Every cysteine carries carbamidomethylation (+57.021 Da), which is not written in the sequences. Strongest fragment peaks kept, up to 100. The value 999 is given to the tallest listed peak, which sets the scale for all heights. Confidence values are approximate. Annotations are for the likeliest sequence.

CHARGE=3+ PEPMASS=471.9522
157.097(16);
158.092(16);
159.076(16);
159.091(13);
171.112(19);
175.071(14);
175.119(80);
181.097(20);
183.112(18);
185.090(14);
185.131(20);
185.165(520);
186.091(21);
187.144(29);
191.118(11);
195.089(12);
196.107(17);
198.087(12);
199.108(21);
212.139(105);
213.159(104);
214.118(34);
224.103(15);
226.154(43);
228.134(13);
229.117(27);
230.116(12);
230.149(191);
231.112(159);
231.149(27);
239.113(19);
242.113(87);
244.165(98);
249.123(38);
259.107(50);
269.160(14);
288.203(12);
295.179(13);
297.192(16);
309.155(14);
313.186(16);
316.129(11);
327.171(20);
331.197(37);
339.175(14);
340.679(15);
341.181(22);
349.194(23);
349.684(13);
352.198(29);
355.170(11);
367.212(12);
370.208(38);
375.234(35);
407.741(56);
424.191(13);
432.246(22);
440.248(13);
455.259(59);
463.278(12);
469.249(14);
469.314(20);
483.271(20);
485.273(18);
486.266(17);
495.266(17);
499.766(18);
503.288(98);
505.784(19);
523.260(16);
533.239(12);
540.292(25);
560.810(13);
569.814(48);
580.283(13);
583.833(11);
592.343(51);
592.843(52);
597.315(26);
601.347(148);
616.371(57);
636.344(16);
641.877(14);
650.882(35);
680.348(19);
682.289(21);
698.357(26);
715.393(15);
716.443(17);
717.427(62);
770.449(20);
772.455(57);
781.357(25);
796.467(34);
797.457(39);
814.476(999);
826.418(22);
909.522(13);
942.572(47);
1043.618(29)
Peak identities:
m/z 814.476: y7
m/z 185.165: a2
m/z 230.149: int TK
m/z 601.347: y11(2+)
m/z 212.139: int TK-H2O
m/z 213.159: b2
m/z 503.288: y4
m/z 175.119: y1
m/z 717.427: y6
m/z 616.371: y5
m/z 407.741: y7(2+)
m/z 592.843: y11-H2O(2+) 13C
m/z 592.343: y11-H2O(2+)
m/z 942.572: y8
m/z 226.154: int KP
m/z 797.457: y7-NH3
m/z 331.197: int TTK
m/z 375.234: y3
m/z 650.882: y12(2+)
m/z 796.467: y7-H2O
m/z 1043.618: y9
m/z 199.108: int PT
m/z 181.097: int PT-H2O
m/z 171.112: int PT-CO
m/z 486.266: y4-NH3
m/z 157.097: int VG
m/z 313.186: int TTK-H2O
m/z 158.092: y1-NH3
m/z 159.076: int GT
m/z 641.877: y12-H2O(2+)
m/z 440.248: int PTIQ
m/z 288.203: y2
m/z 463.278: y8-NH3(2+)
Call: LVGTTKPTIQSIR [confident]
Theoretical neutral mass: 1412.8351 Da; Error: -0.2 ppm; Explained intensity: 64%; From protein: Cytoplasmic protein (SPO3566, Q5LMJ7); Residues: 125-137; Taxon: Ruegeria pomeroyi; Neutral mass: 1412.835 Da; Residues whose order the peaks leave open: G3-T4

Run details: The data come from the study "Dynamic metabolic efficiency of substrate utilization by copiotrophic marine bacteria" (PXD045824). Species listed for the study: Alteromonas macleodii and Ruegeria pomeroyi DSS-3. Sample details: strain: DSS-3; material: cells; medium: acetate. The protein sample was treated with trypsin for digestion. Data were collected on Orbitrap Fusion.